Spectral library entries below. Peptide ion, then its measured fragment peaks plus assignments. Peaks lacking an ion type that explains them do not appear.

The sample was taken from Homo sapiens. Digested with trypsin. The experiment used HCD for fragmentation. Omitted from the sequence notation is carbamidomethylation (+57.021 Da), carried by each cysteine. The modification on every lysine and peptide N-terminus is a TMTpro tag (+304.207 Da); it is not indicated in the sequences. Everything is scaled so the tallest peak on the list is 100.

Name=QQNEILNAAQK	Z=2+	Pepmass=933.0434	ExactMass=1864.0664
804.417 : 100 "b(4)", 917.501 : 76 "b(5)", 433.274 : 62 "b(1)",
451.321 : 59 "y(1)", 650.417 : 49 "y(3)", 1030.585 : 49 "b(6)",
835.499 : 47 "y(5)", 579.378 : 45 "y(2)", 1144.623 : 45 "b(7)",
948.580 : 40 "y(6)", 721.452 : 38 "y(4)", 675.374 : 32 "b(3)",
561.332 : 32 "b(2)", 305.216 : 31 "tag ion", 1215.664 : 31 "b(8)",
924.529 : 25 "prec-NH3²⁺", 776.421 : 24 "a(4)", 405.278 : 19 "a(1)",
889.506 : 19 "a(5)", 1286.712 : 18 "b(9)", 1061.662 : 17 "y(7)",
1304.753 : 11 "y(9)", 533.337 : 11 "a(2)", 1414.766 : 10 "b(10)",
562.349 : 9 "y(2)-NH3", 1432.812 : 8 "y(10)", 1190.705 : 8 "y(8)",
372.152 : 7 "internal-QNE", 1116.636 : 7 "a(7)", 485.235 : 6 "internal-QNEI",
244.093 : 6 "internal-NE", 787.392 : 6 "b(4)-NH3", 818.478 : 5 "y(5)-NH3",
647.382 : 5 "a(3)", 1172.686 : 5 "y(8)-H2O", 1002.584 : 5 "a(6)"
//
Conf.: 99%

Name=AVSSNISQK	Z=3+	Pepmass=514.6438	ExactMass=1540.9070
763.427 : 100 "b(5)", 451.321 : 63 "y(1)", 666.411 : 57 "y(3)",
562.353 : 48 "b(3)", 475.321 : 47 "b(2)", 376.252 : 37 "b(1)",
649.384 : 33 "b(4)", 631.374 : 31 "b(4)-H2O", 579.379 : 26 "y(2)",
735.432 : 17 "a(5)", 745.416 : 15 "b(5)-H2O", 544.342 : 11 "b(3)-H2O",
281.679 : 10 "y(2)-NH3²⁺", 305.215 : 9 "tag ion", 202.082 : 7 "internal-SN",
216.098 : 6 "internal-SQ", 621.389 : 5 "a(4)", 561.371 : 5 "y(2)-H2O",
348.258 : 5 "a(1)", 447.326 : 4 "a(2)", 648.401 : 4 "y(3)-H2O",
226.164 : 3 "y(1)²⁺", 157.060 : 3 "internal-SS-H2O", 876.508 : 3 "b(6)",
325.196 : 3 "y(3)-NH3²⁺", 175.071 : 2 "internal-SS", 184.072 : 2 "internal-SN-H2O",
271.104 : 2 "internal-SSN-H2O", 183.112 : 2 "internal-IS-H2O", 848.513 : 2 "a(6)",
779.495 : 2 "y(4)", 945.531 : 2 "b(7)-H2O", 201.123 : 2 "internal-IS",
534.357 : 2 "a(3)", 289.114 : 1 "internal-SSN"
//
Conf.: 99%

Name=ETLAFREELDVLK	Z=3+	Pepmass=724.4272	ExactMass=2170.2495
120.081 : 100 "imm(F)", 451.321 : 77 "y(1)", 755.401 : 75 "b(10)²⁺ 13C",
754.899 : 42 "b(10)²⁺", 1005.571 : 37 "b(6)-NH3", 719.426 : 33 "b(4)",
564.406 : 32 "y(2)", 305.215 : 31 "tag ion", 663.474 : 31 "y(3)",
434.258 : 23 "b(1)", 648.391 : 17 "b(3)", 1508.794 : 14 "b(10)",
778.503 : 13 "y(4)", 535.307 : 13 "b(2)", 866.500 : 12 "b(5)"
//
Conf.: 99%

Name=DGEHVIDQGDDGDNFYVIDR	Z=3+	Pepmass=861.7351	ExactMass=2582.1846
372.186 : 100 "b(4)²⁺", 110.071 : 84 "imm(H)", 606.305 : 66 "b(3)",
175.119 : 34 "y(1)", 743.365 : 19 "b(4)", 420.242 : 14 "b(1)",
1099.526 : 11 "y(9) 13C", 926.474 : 11 "y(7)", 578.310 : 10 "a(3)",
1098.522 : 10 "y(9)", 421.720 : 9 "b(5)²⁺", 715.371 : 7 "a(4)",
502.296 : 7 "y(4)", 290.146 : 7 "y(2)", 1385.600 : 6 "y(12)",
403.230 : 5 "y(3)", 535.776 : 5 "b(7)²⁺", 136.075 : 5 "imm(Y)",
120.081 : 4 "imm(F)", 273.119 : 4 "y(2)-NH3", 324.131 : 4 "internal-GEH"
//
Conf.: 99%